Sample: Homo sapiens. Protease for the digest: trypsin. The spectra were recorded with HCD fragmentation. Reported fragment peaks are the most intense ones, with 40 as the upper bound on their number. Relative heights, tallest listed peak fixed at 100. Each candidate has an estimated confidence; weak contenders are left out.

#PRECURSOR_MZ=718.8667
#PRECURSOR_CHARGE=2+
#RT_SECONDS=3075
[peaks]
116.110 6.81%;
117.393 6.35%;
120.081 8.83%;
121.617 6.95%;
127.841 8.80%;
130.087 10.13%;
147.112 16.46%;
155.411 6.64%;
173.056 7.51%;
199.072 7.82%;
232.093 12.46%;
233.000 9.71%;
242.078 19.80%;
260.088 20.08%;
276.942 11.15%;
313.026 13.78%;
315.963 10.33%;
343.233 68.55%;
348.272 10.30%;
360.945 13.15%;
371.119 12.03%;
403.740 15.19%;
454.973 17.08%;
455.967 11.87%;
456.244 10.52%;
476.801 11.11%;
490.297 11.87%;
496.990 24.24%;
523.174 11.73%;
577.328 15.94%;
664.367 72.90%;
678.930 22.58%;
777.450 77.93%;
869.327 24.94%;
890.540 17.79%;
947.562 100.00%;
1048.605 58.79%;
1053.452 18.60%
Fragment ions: 147.112 = y1, 343.233 = y3, 490.297 = y4, 577.328 = y5, 664.367 = y6, 777.450 = y7, 890.540 = y8, 947.562 = y9, 1048.605 = y10, 173.056 = b2, 260.088 = b3, 130.087 = y1-NH3, 242.078 = b3-H2O, 371.119 = b4-H2O, 232.093 = a3, 120.081 = imm F
Peptide: DGSETGLLSSFPVK
How sure: 99%
Calculated monoisotopic mass: 1435.7195 Da
Precursor error: -0.4 ppm
Explained intensity: 66%
Protein: Cell adhesion molecule-related/down-regulated by oncogenes (CDON, Q4KMG0)
Protein positions: 544-557
Protein's organism: Homo sapiens